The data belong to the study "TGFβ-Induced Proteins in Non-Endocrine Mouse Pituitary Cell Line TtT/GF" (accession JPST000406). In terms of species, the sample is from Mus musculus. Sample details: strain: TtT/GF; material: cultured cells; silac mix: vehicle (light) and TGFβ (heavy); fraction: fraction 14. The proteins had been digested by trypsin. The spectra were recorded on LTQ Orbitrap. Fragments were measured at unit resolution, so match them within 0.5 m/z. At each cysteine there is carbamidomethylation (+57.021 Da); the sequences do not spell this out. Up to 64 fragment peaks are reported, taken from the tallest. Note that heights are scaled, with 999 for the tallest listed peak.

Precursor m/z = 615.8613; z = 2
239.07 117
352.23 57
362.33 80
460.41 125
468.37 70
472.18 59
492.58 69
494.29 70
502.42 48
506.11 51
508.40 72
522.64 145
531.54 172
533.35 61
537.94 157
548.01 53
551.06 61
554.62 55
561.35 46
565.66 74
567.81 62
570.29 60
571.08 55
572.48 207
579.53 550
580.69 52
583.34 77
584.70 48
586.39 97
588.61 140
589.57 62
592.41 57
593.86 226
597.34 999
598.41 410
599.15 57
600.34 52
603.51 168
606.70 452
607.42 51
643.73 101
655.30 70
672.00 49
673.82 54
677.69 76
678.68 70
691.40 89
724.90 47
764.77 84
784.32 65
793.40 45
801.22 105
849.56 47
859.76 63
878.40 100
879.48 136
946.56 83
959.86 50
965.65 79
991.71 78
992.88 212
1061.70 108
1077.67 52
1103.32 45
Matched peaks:
764.77 → y7
879.48 → y8
992.88 → y9
239.07 → b2
352.23 → b3
965.65 → b9
1061.70 → b10-NH3
606.70 → prec-H2O 2+
Interpretation: THIDTVINALK(+6) (confident, 98%)
Elemental formula: C48[13C]6H93N15O17
Calculated monoisotopic mass: 1229.7075 Da
Protein's organism: Mus musculus
Residues whose order the peaks leave open: T1-H2, T5-A9, L10-K11